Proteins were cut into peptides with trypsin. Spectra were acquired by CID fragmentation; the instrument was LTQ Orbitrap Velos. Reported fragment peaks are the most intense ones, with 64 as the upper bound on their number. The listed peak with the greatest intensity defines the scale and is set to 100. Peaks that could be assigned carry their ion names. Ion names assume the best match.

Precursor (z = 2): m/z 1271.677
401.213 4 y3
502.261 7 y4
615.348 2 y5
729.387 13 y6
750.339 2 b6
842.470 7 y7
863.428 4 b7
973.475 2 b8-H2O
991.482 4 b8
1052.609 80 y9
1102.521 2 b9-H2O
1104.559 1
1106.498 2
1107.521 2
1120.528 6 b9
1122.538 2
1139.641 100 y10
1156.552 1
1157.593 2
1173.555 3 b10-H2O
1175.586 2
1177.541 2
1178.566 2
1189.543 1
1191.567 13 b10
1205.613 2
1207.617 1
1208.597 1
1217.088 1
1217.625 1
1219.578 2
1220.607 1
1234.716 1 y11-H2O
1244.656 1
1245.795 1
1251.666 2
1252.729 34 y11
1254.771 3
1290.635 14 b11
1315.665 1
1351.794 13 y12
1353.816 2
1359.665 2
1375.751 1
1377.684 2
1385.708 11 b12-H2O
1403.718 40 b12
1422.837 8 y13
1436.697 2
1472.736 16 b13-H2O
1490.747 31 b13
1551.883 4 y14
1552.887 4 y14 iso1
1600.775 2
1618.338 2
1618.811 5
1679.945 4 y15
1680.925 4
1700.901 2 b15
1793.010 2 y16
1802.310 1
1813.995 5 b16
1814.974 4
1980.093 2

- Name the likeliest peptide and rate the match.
  1) ALDTYWLQEAVLSPLLNITPER - confident, 99%

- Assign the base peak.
  The ion y10 accounts for m/z 1139.641: the last 10 residues (SPLLNITPER), charge 1+.

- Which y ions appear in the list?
  y3, y4, y5, y6, y7, y9, y10, y11, y12, y13, y14, y15 and y16.